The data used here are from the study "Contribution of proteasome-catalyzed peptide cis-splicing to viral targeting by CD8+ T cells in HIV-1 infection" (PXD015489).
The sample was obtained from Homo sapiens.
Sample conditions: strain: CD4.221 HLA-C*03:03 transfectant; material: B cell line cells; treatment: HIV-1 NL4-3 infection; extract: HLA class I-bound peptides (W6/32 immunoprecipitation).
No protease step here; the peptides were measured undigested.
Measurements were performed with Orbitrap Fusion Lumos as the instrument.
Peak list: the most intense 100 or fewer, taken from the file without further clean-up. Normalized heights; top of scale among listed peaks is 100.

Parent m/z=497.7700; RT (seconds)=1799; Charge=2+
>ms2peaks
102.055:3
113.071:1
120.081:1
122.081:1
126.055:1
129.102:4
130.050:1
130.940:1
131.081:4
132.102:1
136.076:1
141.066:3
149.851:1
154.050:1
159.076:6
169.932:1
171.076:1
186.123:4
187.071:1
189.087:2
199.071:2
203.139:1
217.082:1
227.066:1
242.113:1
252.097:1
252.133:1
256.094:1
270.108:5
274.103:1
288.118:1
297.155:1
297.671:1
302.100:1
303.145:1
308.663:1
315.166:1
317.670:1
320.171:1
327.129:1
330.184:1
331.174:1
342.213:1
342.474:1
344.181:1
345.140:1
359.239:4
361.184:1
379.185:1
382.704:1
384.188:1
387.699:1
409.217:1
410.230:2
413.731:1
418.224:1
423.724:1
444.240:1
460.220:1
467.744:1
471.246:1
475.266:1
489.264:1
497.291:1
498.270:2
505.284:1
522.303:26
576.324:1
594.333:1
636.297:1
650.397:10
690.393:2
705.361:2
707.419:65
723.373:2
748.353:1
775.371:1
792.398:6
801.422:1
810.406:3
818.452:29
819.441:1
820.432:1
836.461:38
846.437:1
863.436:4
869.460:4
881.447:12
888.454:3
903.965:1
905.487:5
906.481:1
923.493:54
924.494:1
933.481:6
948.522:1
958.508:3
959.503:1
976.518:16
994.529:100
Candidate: ASEGKYRAL
Estimated confidence: confident, 99%
Mods: none
Mass error: +1.1 ppm
Bonds covered: 8 of 8
Taxon: Homo sapiens
Residues whose order the peaks leave open: none
Annotated peaks:
mz,ion
102.055,imm E
131.081,a2
132.102,y1
136.076,imm Y
141.066,b2-18
159.076,b2
186.123,int GK
187.071,int EG
189.087,int SE-28
199.071,int SE-18
203.139,y2
217.082,int SE
256.094,int SEG-18
270.108,b3-18
274.103,int SEG
288.118,b3
297.155,int EGK-18
315.166,int EGK
320.171,int YR
327.129,b4-18
342.213,y3-17
345.140,b4
359.239,y3
387.699,b7-18^2+
505.284,int GKYR
522.303,y4
636.297,b6
650.397,y5
690.393,y6-17
707.419,y6
775.371,b7-17
792.398,b7
818.452,y7-18
819.441,y7-17
836.461,y7
863.436,b8
905.487,y8-18
923.493,y8
924.494,y8 iso1
994.529,precursor